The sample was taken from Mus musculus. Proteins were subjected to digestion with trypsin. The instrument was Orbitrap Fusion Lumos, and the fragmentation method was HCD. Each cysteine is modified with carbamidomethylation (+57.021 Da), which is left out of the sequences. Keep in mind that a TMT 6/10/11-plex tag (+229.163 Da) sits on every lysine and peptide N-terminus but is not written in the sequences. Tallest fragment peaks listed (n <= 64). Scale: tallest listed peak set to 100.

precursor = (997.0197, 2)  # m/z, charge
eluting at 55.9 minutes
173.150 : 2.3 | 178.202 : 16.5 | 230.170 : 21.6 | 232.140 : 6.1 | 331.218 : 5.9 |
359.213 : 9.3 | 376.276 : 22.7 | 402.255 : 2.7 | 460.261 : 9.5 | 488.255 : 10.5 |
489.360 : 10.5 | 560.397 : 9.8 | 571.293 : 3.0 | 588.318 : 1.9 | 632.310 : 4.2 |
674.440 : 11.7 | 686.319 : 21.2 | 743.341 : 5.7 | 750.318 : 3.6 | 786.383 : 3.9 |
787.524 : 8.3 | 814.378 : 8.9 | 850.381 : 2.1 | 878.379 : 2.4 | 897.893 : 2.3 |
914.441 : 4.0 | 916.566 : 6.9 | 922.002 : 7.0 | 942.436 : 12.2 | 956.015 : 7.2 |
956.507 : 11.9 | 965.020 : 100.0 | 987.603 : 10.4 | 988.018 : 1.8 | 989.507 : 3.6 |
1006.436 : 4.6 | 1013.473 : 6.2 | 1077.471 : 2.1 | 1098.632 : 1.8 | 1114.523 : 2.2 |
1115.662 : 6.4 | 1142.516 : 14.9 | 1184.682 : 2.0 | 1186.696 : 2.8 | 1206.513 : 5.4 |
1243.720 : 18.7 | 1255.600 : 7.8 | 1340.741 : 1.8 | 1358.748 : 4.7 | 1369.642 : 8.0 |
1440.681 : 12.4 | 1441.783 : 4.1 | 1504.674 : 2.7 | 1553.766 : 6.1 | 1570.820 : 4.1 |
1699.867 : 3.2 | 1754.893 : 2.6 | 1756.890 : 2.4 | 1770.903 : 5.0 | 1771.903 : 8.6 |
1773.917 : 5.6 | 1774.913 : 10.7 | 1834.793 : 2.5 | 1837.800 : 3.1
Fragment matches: 376.276 (y1 +K) | 489.360 (y2 +L) | 560.397 (y3 +A) | 674.440 (y4 +N) | 787.524 (y5 +L) | 916.566 (y6 +E) | 987.603 (y7 +A) | 1115.662 (y8 +Q) | 1186.696 (y9 +A) | 1243.720 (y10 +G) | 1358.748 (y11 +D) | 359.213 (b1 +E) | 488.255 (b2 +E) | 750.318 (b4 +M(ox)D) | 878.379 (b6 +GA) | 1006.436 (b7 +Q) | 1077.471 (b8 +A) | 1206.513 (b9 +E) | 1504.674 (b12 +LNA) | 1098.632 (y8-NH3) | 1340.741 (y11-H2O) | 1441.783 (y12-CH4SO) | 1570.820 (y13-CH4SO) | 571.293 (b3-CH4SO) | 686.319 (b4-CH4SO) | 743.341 (b5-CH4SO) | 814.378 (b6-CH4SO) | 942.436 (b7-CH4SO) | 1013.473 (b8-CH4SO) | 1142.516 (b9-CH4SO) | 1255.600 (b10-CH4SO) | 1369.642 (b11-CH4SO) | 1440.681 (b12-CH4SO) | 1553.766 (b13-CH4SO) | 331.218 (a1) | 460.261 (a2) | 850.381 (a6) | 965.020 (precursor-CH4SO++) | 988.018 (precursor-H2O++) | 230.170 (cleaved tag)
Sequence: EEM(ox)DGAQAELNALK
Match confidence: secure, 99%
Alternative assignments: n/a
Modified residues: oxidation on M3 | Error: +0.4 ppm | Share of listed intensity explained: 77% | Cleavages seen: 13 of 13 | From protein: Tumor susceptibility gene 101 protein (Tsg101, Q61187) | Protein positions: 245-258 | Taxon: Mus musculus | Observed mass: 1992.025 Da